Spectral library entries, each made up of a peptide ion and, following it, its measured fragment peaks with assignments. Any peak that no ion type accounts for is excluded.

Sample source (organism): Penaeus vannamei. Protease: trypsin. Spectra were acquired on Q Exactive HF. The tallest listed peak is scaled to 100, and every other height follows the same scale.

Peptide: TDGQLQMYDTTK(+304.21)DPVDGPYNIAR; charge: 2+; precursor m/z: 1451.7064
101.072/1 <imm Q>,
136.076/1 <imm Y>,
175.119/12 <y1>,
186.088/4 <int. GQ>,
217.082/5 <b2>,
242.149/3 <int. QL>,
246.156/5 <y2>,
299.171/2 <int. GQL>,
301.113/3 <int. DGQ>,
359.239/3 <y3>,
384.151/3 <b4-H2O>,
402.161/7 <b4>,
414.197/1 <int. DGQL>,
456.256/2 <y4-NH3>,
473.283/3 <y4>,
487.249/2 <a5>,
497.237/2 <b5-H2O>,
498.221/2 <b5-NH3>,
515.247/4 <b5>,
625.294/2 <b6-H2O>,
643.305/2 <b6>,
733.399/4 <y6>,
750.425/3 <int. DTTK(+304.21)>,
757.325/1 <b7-NH3>,
773.398/5 <y7-NH3>,
790.421/100 <y7>,
888.422/1 <y8-NH3>,
905.449/8 <y8>,
926.001/5 <y14(2+)>,
1004.524/1 <y9>,
1083.555/2 <y10-H2O>,
1084.552/3 <y10-NH3>,
1101.569/58 <y10>,
1199.569/1 <y11-NH3>,
1216.594/7 <y11>,
1343.668/3 <y21(2+)>,
1801.860/6 <b13>,
1850.999/1 <y14>,
1966.005/1 <y15>,
2113.003/2 <b16>
Match probability: 99%

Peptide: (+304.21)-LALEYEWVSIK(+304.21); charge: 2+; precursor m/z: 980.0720
136.076/22 <imm Y>,
159.091/27 <imm W>,
390.297/15 <a1>,
418.290/100 <b1>,
451.312/67 <y1>,
489.325/49 <b2>,
602.411/23 <b3>,
651.426/33 <y3>,
731.454/28 <b4>,
750.494/11 <y4>,
894.530/13 <b5>,
936.573/15 <y5>,
1023.557/33 <b6>,
1209.624/12 <b7>
Match probability: 99%

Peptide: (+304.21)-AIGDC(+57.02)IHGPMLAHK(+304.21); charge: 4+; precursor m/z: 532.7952
110.072/100 <imm H>,
294.691/20 <y2(2+)>,
376.246/27 <b1>,
451.315/77 <y1>,
489.334/8 <b2>,
529.310/10 <y7(2+)>,
564.791/7 <b8(2+)>,
588.381/12 <y2>,
597.841/12 <y8(2+)>,
661.384/12 <b4>,
678.842/13 <b10(2+)>,
821.414/10 <b5>
Match probability: 99%